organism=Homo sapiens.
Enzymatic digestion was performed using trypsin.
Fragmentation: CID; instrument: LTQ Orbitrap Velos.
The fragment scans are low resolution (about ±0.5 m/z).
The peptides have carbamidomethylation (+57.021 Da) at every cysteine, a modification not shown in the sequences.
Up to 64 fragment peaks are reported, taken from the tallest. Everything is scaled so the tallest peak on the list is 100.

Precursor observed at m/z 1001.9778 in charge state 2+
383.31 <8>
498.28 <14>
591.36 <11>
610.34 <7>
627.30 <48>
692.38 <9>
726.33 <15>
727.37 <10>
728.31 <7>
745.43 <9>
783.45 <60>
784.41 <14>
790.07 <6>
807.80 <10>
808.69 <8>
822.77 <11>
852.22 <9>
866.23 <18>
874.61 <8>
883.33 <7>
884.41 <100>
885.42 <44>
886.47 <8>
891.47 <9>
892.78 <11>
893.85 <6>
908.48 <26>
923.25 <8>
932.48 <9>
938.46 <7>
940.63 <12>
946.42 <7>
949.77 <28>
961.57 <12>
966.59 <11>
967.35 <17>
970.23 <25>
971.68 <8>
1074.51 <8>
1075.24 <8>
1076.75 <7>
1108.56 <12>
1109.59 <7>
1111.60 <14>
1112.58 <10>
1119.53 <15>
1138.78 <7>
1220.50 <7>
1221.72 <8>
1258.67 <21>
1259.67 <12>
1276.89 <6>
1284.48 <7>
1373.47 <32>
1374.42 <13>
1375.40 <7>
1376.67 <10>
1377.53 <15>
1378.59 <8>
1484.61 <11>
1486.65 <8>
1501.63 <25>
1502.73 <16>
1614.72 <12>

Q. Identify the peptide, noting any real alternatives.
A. FAGLLQDM(+15.99)QVTGVEDDSR(+6.02)
Conf.: firm

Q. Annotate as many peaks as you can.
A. 383.31 y3+, 498.28 y4+, 610.34 y5-NH3+, 627.30 y5+, 726.33 y6+, 745.43 b7+, 783.45 y7+, 784.41 y7+ M+1, 807.80 y14++, 884.41 y8+, 885.42 y8+ M+1, 1111.60 y10+, 1112.58 y10+ M+1, 1119.53 b10+, 1220.50 b11+, 1258.67 y11+, 1259.67 y11+ M+1, 1373.47 y12+, 1374.42 y12+ M+1, 1376.67 b13+, 1484.61 y13-NH3+, 1501.63 y13+, 1502.73 y13+ M+1, 1614.72 y14+